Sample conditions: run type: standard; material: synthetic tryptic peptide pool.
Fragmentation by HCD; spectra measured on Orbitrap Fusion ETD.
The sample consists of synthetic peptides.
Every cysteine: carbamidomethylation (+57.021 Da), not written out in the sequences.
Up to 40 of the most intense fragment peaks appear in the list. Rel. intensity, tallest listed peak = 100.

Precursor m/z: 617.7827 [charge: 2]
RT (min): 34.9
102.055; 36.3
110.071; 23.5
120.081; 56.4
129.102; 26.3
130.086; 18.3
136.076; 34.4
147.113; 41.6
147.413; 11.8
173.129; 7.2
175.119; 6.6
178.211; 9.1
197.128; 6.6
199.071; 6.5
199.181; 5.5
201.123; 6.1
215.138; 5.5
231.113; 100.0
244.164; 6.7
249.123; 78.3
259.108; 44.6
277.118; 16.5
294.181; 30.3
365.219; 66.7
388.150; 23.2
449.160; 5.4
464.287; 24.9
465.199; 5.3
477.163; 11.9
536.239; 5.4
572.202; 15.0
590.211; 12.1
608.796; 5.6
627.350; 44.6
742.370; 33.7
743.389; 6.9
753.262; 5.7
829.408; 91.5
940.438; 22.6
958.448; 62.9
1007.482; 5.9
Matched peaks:
102.055 → a(1)
120.081 → immonium F
129.102 → y(1)-18
130.086 → y(1)-17
136.076 → immonium Y
147.113 → y(1)
249.123 → a(2)
259.108 → b(2)-18
277.118 → b(2)
294.181 → y(2)
365.219 → y(3)
388.150 → b(3)-18
464.287 → y(4)
465.199 → internal-SDYV
590.211 → b(5)-18
627.350 → y(5)
742.370 → y(6)
829.408 → y(7)
940.438 → y(8)-18
958.448 → y(8)
Candidates, best first: {"EFESDYVAFK": 0.99}
Chemical formula: C58H79N11O19 | Monoisotopic mass: 1233.5554 Da | Error: -3.7 ppm | Bond coverage: 8 of 9 | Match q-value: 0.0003 | Measured neutral mass: 1233.551 Da | Termini: one end was not made by the enzyme | Order not fixed by the main ion series: E1-F2